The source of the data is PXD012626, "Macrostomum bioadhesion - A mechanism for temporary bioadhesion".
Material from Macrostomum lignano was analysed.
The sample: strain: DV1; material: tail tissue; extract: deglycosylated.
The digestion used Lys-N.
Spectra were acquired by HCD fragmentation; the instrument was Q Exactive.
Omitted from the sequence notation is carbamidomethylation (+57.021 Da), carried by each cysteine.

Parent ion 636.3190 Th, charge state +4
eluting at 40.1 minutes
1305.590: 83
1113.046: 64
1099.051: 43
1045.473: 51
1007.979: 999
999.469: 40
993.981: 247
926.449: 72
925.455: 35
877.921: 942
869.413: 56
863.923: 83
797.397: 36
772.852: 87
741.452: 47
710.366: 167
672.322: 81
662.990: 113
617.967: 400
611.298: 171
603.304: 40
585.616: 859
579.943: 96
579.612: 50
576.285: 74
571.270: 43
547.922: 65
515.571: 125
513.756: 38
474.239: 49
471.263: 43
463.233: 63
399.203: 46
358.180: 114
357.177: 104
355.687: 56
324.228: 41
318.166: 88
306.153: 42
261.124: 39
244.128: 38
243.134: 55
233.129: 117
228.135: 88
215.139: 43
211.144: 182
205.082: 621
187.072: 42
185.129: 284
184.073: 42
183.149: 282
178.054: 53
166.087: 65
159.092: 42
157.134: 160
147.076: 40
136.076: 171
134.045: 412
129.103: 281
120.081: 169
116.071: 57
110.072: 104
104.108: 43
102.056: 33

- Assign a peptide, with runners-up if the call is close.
  KDVMHVSGATDCSRPLPYPIIAD, probability 0.99

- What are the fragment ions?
  134.045: y1 | 205.082: y2 | 318.166: y3 | 244.128: b2 | 474.239: b4 | 611.298: b5 | 306.153: b5²⁺ | 710.366: b6 | 355.687: b6²⁺ | 797.397: b7 | 399.203: b7²⁺ | 925.455: b9 | 463.233: b9²⁺ | 513.756: b10²⁺ | 571.270: b11²⁺ | 772.852: b14²⁺ | 515.571: b14³⁺ | 547.922: b15³⁺ | 877.921: b16²⁺ | 585.616: b16³⁺ | 926.449: b17²⁺ | 617.967: b17³⁺ | 1007.979: b18²⁺ | 672.322: b18³⁺ | 1113.046: b20²⁺ | 187.072: y2-H2O | 869.413: b16-NH3²⁺ | 999.469: b18-NH3²⁺ | 157.134: int. IA-CO | 183.149: int. PL-CO | 185.129: int. IA | 211.144: int. PL | 233.129: int. PY-CO | 261.124: int. PY | 324.228: int. PII | 471.263: int. PLPY | 110.072: immonium H | 136.076: immonium Y